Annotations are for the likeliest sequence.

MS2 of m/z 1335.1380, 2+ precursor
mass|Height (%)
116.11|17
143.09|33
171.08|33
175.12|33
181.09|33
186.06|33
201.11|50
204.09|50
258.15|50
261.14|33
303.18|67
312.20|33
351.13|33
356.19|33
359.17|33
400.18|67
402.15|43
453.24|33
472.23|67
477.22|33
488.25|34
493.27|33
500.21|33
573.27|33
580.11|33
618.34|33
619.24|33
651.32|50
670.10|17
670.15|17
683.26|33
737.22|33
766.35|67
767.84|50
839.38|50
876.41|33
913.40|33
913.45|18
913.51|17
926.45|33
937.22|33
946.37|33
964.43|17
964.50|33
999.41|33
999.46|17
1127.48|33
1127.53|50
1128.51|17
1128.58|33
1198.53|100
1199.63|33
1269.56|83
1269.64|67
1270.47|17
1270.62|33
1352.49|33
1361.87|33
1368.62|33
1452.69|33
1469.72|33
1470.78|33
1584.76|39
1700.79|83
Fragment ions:
mz,ion
143.09,b2
175.12,y1
303.18,y2
400.18,y3-NH3
477.22,int(YAQN)
488.25,y4
651.32,y5
876.41,y7-NH3
964.43,y8
1127.48,y20-H2O++
1127.53,y9
1198.53,y10
1269.56,y11
1368.62,y12
1452.69,y13-NH3
1469.72,y13
1584.76,y14
Interpretation: AAVGVGPMTWDDTVAAYAQNYANQR
Certainty: very likely
Calculated mass: 2668.2340 Da | Precursor mass error: +10.3 ppm | Bonds covered: 12 of 24 | Neutral mass: 2668.261 Da

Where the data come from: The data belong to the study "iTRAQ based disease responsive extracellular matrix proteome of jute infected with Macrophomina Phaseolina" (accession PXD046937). In terms of species, the sample is from Corchorus olitorius. The study asks how the extracellular matrix (cell wall) proteome of jute seedlings changes over time after infection with the stem rot fungus Macrophomina phaseolina. An uninfected control and samples taken at 24, 48 and 96 hours post infection were labelled with iTRAQ 4-plex, pooled, split by SCX into eight fractions and analysed by LC-MS/MS, with four biological replicates described. Recorded for this sample: run type: fraction series; material: seedling extracellular matrix; extract: CaCl2-extracted cell wall proteins; itraq mix: uninfected control (114), Macrophomina phaseolina infected 24 h (115), 48 h (116), 96 h (117); fraction: SCX fraction 8. Cleaved with trypsin. For these measurements the instrument was TripleTOF 6600.